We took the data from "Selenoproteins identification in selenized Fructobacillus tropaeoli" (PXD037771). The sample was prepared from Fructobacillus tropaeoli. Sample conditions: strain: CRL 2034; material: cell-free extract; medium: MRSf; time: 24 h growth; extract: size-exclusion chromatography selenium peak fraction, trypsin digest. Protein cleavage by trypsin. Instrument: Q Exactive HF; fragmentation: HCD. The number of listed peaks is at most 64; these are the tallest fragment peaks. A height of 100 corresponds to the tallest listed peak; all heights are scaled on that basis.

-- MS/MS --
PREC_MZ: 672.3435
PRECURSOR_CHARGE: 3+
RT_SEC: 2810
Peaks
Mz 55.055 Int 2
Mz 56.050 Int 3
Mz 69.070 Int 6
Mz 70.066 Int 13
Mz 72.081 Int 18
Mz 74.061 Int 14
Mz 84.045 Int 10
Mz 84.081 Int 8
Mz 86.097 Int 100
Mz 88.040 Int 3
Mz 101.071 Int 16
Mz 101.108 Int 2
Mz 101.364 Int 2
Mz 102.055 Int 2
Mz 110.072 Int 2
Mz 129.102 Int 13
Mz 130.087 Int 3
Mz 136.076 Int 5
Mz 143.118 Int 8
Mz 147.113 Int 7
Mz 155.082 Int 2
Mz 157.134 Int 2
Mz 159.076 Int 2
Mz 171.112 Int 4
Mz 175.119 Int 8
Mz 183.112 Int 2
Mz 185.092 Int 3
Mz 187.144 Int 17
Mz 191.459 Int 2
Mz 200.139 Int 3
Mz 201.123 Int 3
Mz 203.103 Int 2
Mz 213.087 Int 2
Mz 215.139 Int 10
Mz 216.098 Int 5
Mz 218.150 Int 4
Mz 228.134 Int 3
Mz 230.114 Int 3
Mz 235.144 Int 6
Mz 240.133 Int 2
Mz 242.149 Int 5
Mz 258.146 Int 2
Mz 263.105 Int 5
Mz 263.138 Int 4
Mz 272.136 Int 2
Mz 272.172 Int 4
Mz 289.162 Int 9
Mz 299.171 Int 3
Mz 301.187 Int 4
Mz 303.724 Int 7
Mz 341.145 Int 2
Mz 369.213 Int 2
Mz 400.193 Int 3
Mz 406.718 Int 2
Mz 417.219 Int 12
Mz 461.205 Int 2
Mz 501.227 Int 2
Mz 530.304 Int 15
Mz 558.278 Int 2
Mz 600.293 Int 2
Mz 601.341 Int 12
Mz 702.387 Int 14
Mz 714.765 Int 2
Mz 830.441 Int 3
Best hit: KEQDVDAATGGIQTALQNR - high
Modified residues: none; Elemental formula: C82H139N27O32; Calculated mass: 2014.0079 Da; Mass error: +0.4 ppm; Backbone bonds with an ion: 10 of 18; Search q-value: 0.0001; Measured neutral mass: 2014.009 Da; Residues the ladder does not order: K1-E2, Q3-D4, D6-I12
Matched peaks:
- imm. V, 72.081
- imm. T, 74.061
- imm. E-H2O, 84.045
- imm. K-NH3, 84.081
- imm. L/I, 86.097
- imm. D, 88.040
- imm. Q, 101.071
- a1, 101.108
- imm. E, 102.055
- int GI-CO, 143.118
- int TG, 159.076
- int GI, 171.112
- y1, 175.119
- b3-NH3^2, 185.092
- int TGG, 216.098
- int GGI, 228.134
- int QT, 230.114
- b2-H2O, 240.133
- int IQ, 242.149
- b2, 258.146
- y2-NH3, 272.136
- y2, 289.162
- int GIQ, 299.171
- y3-NH3, 400.193
- y7-H2O^2, 406.718
- y3, 417.219
- b4, 501.227
- y4, 530.304
- b5, 600.293
- y5, 601.341
- y6, 702.387
- y7, 830.441